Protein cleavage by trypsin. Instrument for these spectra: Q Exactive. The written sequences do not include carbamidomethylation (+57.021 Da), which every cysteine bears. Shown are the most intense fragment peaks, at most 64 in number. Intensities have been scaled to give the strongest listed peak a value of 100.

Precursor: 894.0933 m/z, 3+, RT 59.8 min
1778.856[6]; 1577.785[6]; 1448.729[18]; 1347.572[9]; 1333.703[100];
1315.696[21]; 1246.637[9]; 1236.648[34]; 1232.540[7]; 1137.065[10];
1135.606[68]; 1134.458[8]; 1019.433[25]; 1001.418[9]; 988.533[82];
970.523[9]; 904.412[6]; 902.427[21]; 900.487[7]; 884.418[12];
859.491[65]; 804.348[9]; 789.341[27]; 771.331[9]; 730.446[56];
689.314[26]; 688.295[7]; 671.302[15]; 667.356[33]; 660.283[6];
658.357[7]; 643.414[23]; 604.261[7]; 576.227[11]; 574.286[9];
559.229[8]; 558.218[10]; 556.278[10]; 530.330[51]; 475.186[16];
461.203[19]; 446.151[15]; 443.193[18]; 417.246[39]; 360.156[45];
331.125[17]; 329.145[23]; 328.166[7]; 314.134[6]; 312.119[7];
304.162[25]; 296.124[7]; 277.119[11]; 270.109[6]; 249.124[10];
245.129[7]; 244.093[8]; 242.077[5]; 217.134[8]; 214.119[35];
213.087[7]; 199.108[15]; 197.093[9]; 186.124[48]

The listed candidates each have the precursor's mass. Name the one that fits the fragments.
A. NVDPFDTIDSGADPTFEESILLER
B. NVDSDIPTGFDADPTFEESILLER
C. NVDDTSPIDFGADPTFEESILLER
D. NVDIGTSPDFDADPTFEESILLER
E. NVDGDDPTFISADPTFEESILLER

NVDPFDTIDSGADPTFEESILLER, option A. The matched b and y ions number 20 for A, 16 for B, 16 for C, 16 for D and 16 for E.

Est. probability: 0.99
Annotated peaks: a2 186.124, b2-NH3 197.093, int PT 199.108, int DP 213.087, b2 214.119, int PF-CO 217.134, int GAD 244.093, int PF 245.129, int TF 249.124, int FE 277.119, int DPT-H2O 296.124, y2 304.162, b3-NH3 312.119, int DPT 314.134, b3 329.145, int DSGA 331.125, int DPF 360.156, y3 417.246, int PFDT 461.203, int DPFD 475.186, y4 530.330, int PFDTI 574.286, int PTFEE 604.261, y5 643.414, y11++ 667.356, b6 688.295, int PFDTID 689.314, y6 730.446, b7-H2O 771.331, b7 789.341, y7 859.491, b8-H2O 884.418, b8 902.427, y8-H2O 970.523, y8 988.533, y9 1135.606, b12 1232.540, y10 1236.648, y11-H2O 1315.696, y11 1333.703, b13 1347.572, y12 1448.729, y16 1778.856